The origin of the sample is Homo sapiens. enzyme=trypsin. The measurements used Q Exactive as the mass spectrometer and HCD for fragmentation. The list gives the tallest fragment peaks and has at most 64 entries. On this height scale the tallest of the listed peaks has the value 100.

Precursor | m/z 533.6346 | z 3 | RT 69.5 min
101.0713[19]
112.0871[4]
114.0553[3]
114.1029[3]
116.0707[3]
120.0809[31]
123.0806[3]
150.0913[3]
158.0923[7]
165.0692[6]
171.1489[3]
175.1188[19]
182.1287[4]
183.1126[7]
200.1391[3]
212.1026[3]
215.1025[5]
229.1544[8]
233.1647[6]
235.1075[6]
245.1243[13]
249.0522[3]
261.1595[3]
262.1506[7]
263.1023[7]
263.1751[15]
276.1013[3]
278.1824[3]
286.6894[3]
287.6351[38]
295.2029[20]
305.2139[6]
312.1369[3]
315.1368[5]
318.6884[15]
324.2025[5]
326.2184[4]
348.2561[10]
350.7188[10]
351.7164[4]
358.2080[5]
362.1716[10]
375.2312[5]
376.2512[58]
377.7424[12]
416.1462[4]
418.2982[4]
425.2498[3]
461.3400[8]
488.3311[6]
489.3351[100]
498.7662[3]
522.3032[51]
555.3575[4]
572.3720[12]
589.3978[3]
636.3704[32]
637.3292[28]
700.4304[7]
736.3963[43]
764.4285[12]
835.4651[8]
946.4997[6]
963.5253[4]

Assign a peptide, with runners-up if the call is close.
[TMTpro]-ALM[Oxidation]QVVDFLSR
Confidence in the match: 99%

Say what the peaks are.
489.3351 (b2), 376.2512 (b1), 522.3032 (y4), 736.3963 (y6), 636.3704 (b3), 120.0809 (immonium F), 637.3292 (y5), 175.1188 (y1), 101.0713 (immonium Q), 245.1243 (y2-17), 764.4285 (b4), 572.3720 (b3-64), 348.2561 (a1), 362.1716 (internal VDF), 461.3400 (a2), 835.4651 (y7), 158.0923 (y1-17), 263.1023 (internal DF), 700.4304 (b4-64), 262.1506 (y2), 235.1075 (internal DF-28), 946.4997 (y8-17), 305.2139 (tag ion), 233.1647 (internal FL-28), 215.1025 (internal VD), 358.2080 (y3-17), 375.2312 (y3), 963.5253 (y8), 112.0871 (immonium R-17), 276.1013 (internal M[Oxidation]Q), 261.1595 (internal FL)